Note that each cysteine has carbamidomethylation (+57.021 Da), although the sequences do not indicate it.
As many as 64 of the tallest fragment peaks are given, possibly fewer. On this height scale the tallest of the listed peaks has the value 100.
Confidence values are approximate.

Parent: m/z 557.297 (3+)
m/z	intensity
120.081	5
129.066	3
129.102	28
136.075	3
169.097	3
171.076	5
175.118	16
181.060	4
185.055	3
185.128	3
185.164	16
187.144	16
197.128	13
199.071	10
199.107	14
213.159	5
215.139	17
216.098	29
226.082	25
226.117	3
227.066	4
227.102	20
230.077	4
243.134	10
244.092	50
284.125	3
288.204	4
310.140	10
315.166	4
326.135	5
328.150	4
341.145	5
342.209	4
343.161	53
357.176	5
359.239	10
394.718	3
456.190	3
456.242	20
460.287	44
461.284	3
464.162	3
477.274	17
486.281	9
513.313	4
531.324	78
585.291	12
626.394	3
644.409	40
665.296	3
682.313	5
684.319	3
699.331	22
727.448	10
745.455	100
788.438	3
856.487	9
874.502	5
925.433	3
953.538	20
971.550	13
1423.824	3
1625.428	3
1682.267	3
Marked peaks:
mz,ion
175.12,y1 +R
288.20,y2 +I
359.24,y3 +A
460.29,y4 +T
531.32,y5 +A
644.41,y6 +I
745.46,y7 +T
874.50,y8 +E
971.55,y9 +P
486.28,y9^2+
244.09,b2 +NE
343.16,b3 +V
456.24,b4 +I
585.29,b5 +E
699.33,b6 +N
925.43,b8 +PE
342.21,y3-NH3
513.31,y5-H2O
626.39,y6-H2O
727.45,y7-H2O
856.49,y8-H2O
953.54,y9-H2O
477.27,y9-H2O^2+
226.08,b2-H2O
227.07,b2-NH3
326.14,b3-NH3
216.10,a2
315.17,a3
185.13,int(IA)
185.16,int(VI-CO)
187.14,int(TI-CO)
197.13,int(TI-H2O)
199.11,int(PE-CO)
213.16,int(VI)
215.14,int(TI)
227.10,int(PE)
243.13,int(IE)
310.14,int(PET-H2O)
328.15,int(PET)
341.15,int(ENP)
357.18,int(IEN)
Sequence: NEVIENPETIATAIR [99%]
Chemical formula: C71H120N20O26
Calculated mass: 1668.8683 Da
Intensity explained: 88%
Backbone bonds with an ion: 13 of 14
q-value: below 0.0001
Protein: Threonine synthase (thrC, P04990)
Taxon: Bacillus subtilis
Neutral mass: 1668.869 Da

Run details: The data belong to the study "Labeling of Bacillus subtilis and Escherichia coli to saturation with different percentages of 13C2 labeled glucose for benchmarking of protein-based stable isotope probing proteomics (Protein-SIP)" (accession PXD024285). Species in the dataset: Escherichia coli and Bacillus subtilis subsp. subtilis 6051-HGW. The proteins had been digested by trypsin. Peptides were fragmented with HCD and the spectra were recorded on Q Exactive Plus.